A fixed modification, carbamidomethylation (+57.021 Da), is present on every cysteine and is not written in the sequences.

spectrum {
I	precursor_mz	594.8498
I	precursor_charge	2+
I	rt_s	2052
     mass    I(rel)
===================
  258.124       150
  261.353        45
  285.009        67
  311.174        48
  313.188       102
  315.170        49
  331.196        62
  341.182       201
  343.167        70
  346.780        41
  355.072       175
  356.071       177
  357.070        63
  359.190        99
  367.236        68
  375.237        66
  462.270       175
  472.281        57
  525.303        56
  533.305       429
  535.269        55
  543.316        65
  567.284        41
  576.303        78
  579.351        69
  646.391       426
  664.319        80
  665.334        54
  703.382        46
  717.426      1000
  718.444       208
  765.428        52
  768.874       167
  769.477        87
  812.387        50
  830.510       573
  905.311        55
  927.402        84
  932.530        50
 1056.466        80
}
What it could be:
1) ASSLLALASSLR	99%
Molecular formula: C51H93N15O17; Theoretical neutral mass: 1187.6874 Da; Precursor mass error: -2.0 ppm; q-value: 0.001; Protein: Serine/threonine protein kinase (MXAN_5886, Q1D000); Protein positions: 1169-1180; Stretches of unproven order: A1-L4, S10-R12
Labelled peaks: y7 at 717.426; y8 at 830.510; y5 at 533.305; y6 at 646.391; b4-H2O at 341.182; y4 at 462.270; b4 at 359.190; y3 at 375.237; b6 at 543.316; a4 at 331.196; b5 at 472.281; b6-H2O at 525.303

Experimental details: Biological source: Myxococcus xanthus DK 1622. Sample details: strain: DK1622 background; material: cells. enzyme=trypsin. Instrument used: Orbitrap Exploris 480. Fragmentation used: HCD.